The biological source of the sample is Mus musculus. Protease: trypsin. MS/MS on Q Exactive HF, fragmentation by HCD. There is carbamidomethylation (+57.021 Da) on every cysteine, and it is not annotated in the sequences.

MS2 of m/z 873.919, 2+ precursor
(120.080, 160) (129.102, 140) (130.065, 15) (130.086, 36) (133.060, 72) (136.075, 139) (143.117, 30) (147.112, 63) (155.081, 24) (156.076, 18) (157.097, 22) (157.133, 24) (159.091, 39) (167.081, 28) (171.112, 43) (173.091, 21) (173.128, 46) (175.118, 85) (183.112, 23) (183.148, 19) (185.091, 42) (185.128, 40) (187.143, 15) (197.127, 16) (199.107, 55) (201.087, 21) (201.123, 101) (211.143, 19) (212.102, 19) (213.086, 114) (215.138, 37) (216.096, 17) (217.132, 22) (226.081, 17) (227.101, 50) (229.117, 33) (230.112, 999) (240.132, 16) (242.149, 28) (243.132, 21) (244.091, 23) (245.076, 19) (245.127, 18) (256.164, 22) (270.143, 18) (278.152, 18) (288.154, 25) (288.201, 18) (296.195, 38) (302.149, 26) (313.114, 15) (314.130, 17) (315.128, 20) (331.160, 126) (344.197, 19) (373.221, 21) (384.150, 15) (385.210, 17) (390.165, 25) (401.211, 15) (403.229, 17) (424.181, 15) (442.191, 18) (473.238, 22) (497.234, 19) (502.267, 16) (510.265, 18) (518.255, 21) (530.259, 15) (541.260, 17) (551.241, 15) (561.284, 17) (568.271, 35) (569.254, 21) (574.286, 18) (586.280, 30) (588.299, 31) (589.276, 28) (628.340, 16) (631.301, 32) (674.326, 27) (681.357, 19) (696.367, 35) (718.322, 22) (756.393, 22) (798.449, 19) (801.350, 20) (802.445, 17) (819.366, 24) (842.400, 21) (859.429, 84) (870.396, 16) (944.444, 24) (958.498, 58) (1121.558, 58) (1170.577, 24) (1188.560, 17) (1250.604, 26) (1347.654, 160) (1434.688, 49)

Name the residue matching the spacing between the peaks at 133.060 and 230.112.
Here the gap is 97.052, a match for proline (P) with its residue mass of 97.053.

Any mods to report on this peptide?
Negative.

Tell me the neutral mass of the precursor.
By the relation M = (m/z − 1.00728) × 2, M is 1745.823 Da.

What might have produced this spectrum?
{"IAAENSIGMGPFVETPN": "99%"}

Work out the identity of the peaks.
imm F = 120.080; y1+ = 133.060; IG-CO internal = 143.117; GP internal = 155.081; a2+ = 157.133; IG internal = 171.112; AE-CO internal = 173.091; SI-CO internal = 173.128; SI-H2O internal = 183.112; b2+ = 185.128; TP internal = 199.107; AE internal = 201.087; SI internal = 201.123; y2-H2O+ = 212.102; y2-NH3+ = 213.086; EN-CO internal = 216.096; PF-CO internal = 217.132; EN-H2O internal = 226.081; VE internal = 229.117; y2+ = 230.112; EN internal = 244.091; PF internal = 245.127; b3+ = 256.164; IGM internal = 302.149; y3-NH3+ = 314.130; AEN internal = 315.128; y3+ = 331.160; PFV internal = 344.197; b4+ = 385.210; y4-H2O+ = 442.191; PFVE internal = 473.238; y5-H2O+ = 541.260; b6-H2O+ = 568.271; b6-NH3+ = 569.254; PFVET internal = 574.286; b6+ = 586.280; b7-H2O+ = 681.357; b8+ = 756.393; y8-H2O+ = 842.400; b9-NH3+ = 870.396; b10+ = 944.444; b12+ = 1188.560